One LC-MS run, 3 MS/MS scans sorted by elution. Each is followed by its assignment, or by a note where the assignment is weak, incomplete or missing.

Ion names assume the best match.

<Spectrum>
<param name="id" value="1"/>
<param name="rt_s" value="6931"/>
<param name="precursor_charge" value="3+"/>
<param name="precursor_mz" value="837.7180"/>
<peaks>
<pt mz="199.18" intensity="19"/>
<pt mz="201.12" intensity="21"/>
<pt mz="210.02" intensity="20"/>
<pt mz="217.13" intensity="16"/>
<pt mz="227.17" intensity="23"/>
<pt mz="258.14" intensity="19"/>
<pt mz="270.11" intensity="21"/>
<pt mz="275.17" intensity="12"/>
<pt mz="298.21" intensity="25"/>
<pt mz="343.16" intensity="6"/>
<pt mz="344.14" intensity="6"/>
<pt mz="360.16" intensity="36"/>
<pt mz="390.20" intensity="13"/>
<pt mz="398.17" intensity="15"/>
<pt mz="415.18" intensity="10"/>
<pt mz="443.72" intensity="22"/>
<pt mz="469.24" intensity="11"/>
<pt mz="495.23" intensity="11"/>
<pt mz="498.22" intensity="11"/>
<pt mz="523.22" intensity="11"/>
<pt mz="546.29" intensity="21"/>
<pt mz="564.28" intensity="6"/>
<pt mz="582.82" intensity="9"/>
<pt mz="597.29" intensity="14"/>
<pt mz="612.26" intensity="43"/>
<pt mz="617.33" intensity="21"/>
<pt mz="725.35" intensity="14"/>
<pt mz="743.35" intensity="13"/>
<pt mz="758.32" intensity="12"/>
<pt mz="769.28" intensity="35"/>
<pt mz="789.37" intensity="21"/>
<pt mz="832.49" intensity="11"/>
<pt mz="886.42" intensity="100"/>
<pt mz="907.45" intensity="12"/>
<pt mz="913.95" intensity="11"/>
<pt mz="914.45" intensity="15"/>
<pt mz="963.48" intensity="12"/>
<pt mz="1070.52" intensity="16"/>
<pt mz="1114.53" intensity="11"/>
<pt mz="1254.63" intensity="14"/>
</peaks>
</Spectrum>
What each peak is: -
Top candidate: unknown

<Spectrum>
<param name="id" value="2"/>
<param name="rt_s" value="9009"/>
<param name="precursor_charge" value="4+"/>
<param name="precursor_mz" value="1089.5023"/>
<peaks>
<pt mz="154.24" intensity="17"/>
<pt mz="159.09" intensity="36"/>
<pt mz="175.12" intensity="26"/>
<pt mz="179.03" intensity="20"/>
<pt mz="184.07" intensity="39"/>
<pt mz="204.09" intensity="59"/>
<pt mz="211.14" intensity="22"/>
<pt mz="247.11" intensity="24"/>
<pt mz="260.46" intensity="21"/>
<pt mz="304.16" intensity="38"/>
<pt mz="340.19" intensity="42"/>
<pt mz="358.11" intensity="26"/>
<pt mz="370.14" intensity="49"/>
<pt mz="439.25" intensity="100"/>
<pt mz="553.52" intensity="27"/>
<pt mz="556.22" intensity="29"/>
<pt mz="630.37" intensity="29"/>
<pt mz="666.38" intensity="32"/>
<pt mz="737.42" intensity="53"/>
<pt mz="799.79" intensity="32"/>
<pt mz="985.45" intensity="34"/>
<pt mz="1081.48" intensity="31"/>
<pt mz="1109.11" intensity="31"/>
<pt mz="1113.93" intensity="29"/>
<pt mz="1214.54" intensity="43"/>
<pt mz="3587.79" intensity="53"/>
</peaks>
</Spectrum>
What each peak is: -
Top candidate: no reliable match

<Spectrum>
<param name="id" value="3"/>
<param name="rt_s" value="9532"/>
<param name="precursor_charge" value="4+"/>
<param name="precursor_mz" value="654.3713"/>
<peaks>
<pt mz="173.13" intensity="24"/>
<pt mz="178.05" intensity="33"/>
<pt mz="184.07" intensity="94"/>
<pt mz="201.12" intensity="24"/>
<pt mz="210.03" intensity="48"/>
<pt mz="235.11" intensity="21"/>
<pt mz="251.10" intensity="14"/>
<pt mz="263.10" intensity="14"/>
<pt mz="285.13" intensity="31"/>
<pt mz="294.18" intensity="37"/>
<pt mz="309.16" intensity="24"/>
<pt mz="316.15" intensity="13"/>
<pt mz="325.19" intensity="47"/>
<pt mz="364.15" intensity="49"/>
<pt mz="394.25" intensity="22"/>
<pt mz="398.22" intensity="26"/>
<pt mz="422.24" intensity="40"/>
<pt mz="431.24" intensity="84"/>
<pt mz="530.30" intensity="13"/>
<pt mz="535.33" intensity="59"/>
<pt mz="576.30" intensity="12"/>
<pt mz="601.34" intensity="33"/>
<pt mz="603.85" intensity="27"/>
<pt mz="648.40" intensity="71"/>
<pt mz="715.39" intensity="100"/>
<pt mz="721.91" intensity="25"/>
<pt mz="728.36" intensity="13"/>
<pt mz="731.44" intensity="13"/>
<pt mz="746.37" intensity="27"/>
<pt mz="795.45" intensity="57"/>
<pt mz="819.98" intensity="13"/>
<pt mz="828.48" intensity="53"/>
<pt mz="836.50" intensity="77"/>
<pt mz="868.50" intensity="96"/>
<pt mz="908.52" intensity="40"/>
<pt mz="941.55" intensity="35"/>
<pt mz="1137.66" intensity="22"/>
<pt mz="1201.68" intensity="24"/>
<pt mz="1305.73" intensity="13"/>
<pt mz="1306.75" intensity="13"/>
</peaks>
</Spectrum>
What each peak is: -
Top candidate: no reliable match

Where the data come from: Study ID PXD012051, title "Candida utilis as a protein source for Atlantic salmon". This sample is of Salmo salar origin. Sample details: material: blood plasma. The digestion used trypsin. MS instrument: Q Exactive.